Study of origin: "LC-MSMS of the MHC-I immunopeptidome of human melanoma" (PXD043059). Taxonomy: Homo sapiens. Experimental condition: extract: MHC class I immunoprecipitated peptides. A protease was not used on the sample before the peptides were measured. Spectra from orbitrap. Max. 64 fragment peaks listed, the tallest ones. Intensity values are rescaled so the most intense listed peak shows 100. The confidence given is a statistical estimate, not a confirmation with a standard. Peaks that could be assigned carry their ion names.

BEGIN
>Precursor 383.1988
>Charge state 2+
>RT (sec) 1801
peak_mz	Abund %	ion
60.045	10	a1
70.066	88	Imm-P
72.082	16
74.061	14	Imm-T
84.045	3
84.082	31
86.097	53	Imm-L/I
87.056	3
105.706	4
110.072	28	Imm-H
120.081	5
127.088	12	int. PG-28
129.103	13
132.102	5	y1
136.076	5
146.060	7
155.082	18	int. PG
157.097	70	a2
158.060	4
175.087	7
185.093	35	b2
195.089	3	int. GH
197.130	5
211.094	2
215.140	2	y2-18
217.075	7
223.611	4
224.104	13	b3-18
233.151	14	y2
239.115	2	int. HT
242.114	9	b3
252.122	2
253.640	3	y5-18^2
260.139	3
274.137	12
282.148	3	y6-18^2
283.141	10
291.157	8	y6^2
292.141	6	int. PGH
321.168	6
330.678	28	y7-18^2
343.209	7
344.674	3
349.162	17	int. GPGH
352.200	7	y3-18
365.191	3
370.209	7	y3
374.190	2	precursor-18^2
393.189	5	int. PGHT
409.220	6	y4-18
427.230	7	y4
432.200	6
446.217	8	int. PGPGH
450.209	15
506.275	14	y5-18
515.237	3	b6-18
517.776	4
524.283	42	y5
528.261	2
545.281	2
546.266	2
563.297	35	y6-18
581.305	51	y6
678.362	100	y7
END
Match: SPGPGHTL
P(correct): 0.99
PTMs: none; Monoisotopic mass: 764.3817 Da; Share of listed intensity explained: 79%; Bonds covered: 7 of 7; Protein match: MAP7 domain-containing protein 1 (MAP7D1, Q3KQU3); Protein's organism: Homo sapiens; Measured neutral mass: 764.383 Da